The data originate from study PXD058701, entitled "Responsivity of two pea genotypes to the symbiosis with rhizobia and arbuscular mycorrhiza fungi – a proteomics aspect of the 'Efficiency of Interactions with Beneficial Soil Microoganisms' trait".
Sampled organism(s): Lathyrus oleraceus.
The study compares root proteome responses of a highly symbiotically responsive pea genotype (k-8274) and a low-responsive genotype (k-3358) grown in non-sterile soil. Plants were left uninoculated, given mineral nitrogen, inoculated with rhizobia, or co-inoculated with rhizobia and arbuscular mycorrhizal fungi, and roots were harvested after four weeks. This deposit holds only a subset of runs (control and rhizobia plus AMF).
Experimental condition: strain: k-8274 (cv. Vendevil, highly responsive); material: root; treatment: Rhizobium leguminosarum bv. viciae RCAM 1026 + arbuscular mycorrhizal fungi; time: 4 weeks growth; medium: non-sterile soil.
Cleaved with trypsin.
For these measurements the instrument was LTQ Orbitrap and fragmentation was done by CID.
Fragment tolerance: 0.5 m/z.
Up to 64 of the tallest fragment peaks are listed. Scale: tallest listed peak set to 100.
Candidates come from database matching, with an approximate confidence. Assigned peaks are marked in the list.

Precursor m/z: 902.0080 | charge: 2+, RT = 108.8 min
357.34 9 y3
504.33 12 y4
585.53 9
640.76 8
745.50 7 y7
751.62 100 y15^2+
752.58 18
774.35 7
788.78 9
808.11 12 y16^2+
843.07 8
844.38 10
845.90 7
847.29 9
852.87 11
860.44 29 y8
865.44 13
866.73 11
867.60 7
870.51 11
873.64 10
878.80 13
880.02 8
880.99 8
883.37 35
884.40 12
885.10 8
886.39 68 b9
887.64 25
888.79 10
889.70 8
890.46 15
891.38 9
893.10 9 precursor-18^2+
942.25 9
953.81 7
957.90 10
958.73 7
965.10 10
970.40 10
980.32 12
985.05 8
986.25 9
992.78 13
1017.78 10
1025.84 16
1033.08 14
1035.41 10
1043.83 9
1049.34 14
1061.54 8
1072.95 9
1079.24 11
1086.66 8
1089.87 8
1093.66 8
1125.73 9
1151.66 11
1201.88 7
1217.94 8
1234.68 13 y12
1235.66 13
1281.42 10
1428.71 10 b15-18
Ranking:
1) TSIPGIFAVGDVAAFPLK [0.90]
PTMs: none
Chemical formula: C86H135N19O23
Calculated mass: 1801.9978 Da
Mass error: +2.0 ppm
Matched intensity: 32%
Bonds covered: 8 of 17
Protein: monodehydroascorbate reductase (NADH) (KIW84_070820, A0A9D4ZSE2)
Protein positions: 337-354
Species: Pisum sativum
Neutral mass: 1802.001 Da
Order not shown by the fragments: T1-S2, P4-I6, F7-V9, V12-A14, P16-K18